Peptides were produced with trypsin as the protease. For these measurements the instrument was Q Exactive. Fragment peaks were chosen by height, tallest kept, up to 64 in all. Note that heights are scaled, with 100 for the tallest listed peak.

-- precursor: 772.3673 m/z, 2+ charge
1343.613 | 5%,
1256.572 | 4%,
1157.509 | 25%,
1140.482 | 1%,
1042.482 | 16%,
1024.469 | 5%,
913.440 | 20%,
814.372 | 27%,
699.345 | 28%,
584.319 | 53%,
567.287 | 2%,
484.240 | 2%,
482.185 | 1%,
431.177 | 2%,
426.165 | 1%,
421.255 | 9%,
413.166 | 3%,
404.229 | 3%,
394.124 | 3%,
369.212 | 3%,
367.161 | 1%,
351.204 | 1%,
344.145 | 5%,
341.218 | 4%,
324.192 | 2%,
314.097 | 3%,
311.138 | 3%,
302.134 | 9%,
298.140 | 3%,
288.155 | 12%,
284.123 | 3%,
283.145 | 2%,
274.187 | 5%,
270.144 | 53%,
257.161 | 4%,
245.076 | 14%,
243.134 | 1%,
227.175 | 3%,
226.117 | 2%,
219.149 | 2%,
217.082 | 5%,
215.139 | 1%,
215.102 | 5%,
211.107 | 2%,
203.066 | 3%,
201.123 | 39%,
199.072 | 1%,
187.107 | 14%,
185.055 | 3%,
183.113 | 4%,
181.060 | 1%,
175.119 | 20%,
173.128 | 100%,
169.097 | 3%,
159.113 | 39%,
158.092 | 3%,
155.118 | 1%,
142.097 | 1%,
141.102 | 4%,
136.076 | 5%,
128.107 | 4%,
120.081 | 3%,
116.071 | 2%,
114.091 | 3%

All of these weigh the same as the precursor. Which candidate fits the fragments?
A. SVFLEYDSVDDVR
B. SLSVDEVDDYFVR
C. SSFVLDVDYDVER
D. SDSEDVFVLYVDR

Choice B, SLSVDEVDDYFVR. Counting the matched b and y ions gives 3 for A, 13 for B, 1 for C and 2 for D.

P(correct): 99%
Peak labels: y1 = 175.119; y2 = 274.187; y3 = 421.255; y4 = 584.319; y5 = 699.345; y6 = 814.372; y7 = 913.440; y8 = 1042.482; y9 = 1157.509; y10 = 1256.572; y11 = 1343.613; b2 = 201.123; b3 = 288.155; y1-NH3 = 158.092; y2-NH3 = 257.161; y3-NH3 = 404.229; y4-NH3 = 567.287; y8-H2O = 1024.469; y9-NH3 = 1140.482; b2-H2O = 183.113; b3-H2O = 270.144; b4-H2O = 369.212; b5-H2O = 484.240; a2 = 173.128; int. SV-CO = 159.113; int. SV-H2O = 169.097; int. SV = 187.107; int. VD = 215.102; int. DE-CO = 217.082; int. DE = 245.076; int. YF-CO = 283.145; int. SVD-H2O = 284.123; int. SVD = 302.134; int. YF = 311.138; int. VDE = 344.145; int. DDY = 394.124; int. DYF = 426.165; int. SVDE = 431.177; immonium F = 120.081; immonium Y = 136.076